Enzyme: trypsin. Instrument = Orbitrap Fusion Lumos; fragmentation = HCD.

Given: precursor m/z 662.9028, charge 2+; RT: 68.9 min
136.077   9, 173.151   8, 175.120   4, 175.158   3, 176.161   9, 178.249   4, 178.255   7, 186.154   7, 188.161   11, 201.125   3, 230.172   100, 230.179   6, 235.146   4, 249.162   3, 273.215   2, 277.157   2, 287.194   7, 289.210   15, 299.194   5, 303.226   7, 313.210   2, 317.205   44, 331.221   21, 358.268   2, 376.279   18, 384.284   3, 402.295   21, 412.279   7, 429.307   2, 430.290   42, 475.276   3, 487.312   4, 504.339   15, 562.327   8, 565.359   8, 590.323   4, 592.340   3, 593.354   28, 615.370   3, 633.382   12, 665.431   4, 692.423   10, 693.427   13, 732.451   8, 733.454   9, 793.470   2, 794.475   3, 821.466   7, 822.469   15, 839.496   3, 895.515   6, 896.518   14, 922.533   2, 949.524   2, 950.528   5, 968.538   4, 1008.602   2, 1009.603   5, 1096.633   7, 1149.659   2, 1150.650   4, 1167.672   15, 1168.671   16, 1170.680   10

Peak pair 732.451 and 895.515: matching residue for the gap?
The two peaks differ by 163.064; this matches tyrosine (Y), residue mass 163.063.

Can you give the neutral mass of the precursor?
1323.791 Da; that is (m/z − 1.00728) times 2.

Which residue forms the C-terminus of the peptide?
Lysine [K].

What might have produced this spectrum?
[+229.1629]-SIYVEQK[+229.1629] (0.99)

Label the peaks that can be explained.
[(376.279, "y1+"), (504.339, "y2+"), (633.382, "y3+"), (732.451, "y4+"), (895.515, "y5+"), (1008.602, "y6+"), (317.205, "b1+"), (430.290, "b2+"), (593.354, "b3+"), (692.423, "b4+"), (821.466, "b5+"), (949.524, "b6+"), (358.268, "y1-H2O+"), (487.312, "y2-NH3+"), (615.370, "y3-H2O+"), (412.279, "b2-H2O+"), (289.210, "a1+"), (402.295, "a2+"), (565.359, "a3+"), (793.470, "a5+"), (249.162, "internal-IY-CO"), (277.157, "internal-IY"), (136.077, "imm(Y)"), (230.172, "tag ion")]

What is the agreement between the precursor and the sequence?
Calc. m/z 662.8975, error +8.0 ppm.